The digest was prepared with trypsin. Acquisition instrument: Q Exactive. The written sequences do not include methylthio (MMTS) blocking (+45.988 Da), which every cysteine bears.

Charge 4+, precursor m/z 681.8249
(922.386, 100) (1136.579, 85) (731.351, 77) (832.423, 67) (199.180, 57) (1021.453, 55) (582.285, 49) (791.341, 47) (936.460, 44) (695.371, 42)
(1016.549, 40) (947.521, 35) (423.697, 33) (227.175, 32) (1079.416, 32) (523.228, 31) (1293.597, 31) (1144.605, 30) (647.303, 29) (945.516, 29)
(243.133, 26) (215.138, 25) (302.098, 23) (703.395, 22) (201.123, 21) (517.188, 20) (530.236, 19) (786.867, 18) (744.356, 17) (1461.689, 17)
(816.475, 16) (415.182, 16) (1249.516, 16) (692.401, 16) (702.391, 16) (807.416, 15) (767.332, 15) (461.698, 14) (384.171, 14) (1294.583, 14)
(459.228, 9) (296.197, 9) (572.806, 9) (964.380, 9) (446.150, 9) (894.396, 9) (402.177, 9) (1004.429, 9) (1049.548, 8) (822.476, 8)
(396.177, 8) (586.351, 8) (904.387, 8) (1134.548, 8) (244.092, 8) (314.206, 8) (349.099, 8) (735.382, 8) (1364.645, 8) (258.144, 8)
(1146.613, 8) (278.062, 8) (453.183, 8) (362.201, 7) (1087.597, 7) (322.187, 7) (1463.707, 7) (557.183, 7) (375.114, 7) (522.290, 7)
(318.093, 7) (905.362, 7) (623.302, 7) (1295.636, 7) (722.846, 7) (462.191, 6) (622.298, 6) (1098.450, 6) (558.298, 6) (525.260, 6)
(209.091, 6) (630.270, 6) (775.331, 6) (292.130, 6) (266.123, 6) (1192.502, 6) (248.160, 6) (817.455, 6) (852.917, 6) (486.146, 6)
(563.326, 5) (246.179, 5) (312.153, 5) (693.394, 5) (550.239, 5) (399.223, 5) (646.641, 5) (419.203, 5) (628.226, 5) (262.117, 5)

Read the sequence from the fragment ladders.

Converting the precursor at m/z 681.8249 (4+) to neutral mass gives 2723.270 Da.

For the y series, read from the C-terminus and start from water plus a proton (19.018):
y2 248.160: +229.142 = a gap that could be K + T
y3 362.201: +114.041 = N
y4 525.260: +163.059 = Y
y5 582.285: +57.025 = G
y6 695.371: +113.086 = L/I
y7 832.423: +137.052 = H
y8 945.516: +113.093 = L/I
y9 1016.549: +71.033 = A
y10 1087.597: +71.048 = A
y11 1144.605: +57.008 = G
y12 1293.597: +148.992 = C(+45.99)
y13 1364.645: +71.048 = A
y14 1461.689: +97.044 = P
Last y -> MH+ (whole peptide): 1262.59 = an unresolved gap

b ladder, read from the N-terminal end, beginning with a proton (1.007):
b 402.177: +401.170 = an unresolved gap
b 530.236: +128.059 = Q
b 791.341: +261.105 = a gap that could be F + N
b 922.386: +131.045 = M
b 1021.453: +99.067 = V
b 1134.548: +113.095 = L/I

Given the precursor mass, the b ion at 1134.548 and the y ion at 1461.689 break bonds that are 129.05 apart: E

So far the sequence reads [gap 401.170]Q[gap 261.105]MVLEPACGAALHLGYN[gap 229.142], with masses in place of the unread parts. L = Leu or Ile.

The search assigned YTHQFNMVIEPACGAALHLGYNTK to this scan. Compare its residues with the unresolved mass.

401.170: YTH, 401.170 by calculation
261.105: FN, 261.111 by calculation
229.142: TK, 229.143 by calculation
Its calculated mass is 2723.266 Da, and the precursor gives 2723.270.

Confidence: firm, 99%
Fragment matches:
mz,ion
215.138,int IE-CO
243.133,int IE
248.160,y2
262.117,int FN
266.123,int HQ
278.062,int ACG
318.093,int PAC
322.187,int ALH
349.099,int ACGA
362.201,y3
375.114,int PACG
384.171,b3-H2O
396.177,b6^2
402.177,b3
446.150,int PACGA
453.183,b7-NH3^2
461.698,b7^2
517.188,int PACGAA
525.260,y4
530.236,b4
572.806,y11^2
582.285,y5
647.303,y12^2
695.371,y6
722.846,y14-NH3^2
731.351,y14^2
786.867,y15-H2O^2
791.341,b6
832.423,y7
894.396,a7
904.387,b7-H2O
905.362,b7-NH3
922.386,b7
945.516,y8
1004.429,b8-NH3
1016.549,y9
1021.453,b8
1087.597,y10
1134.548,b9
1144.605,y11
1293.597,y12
1364.645,y13
1461.689,y14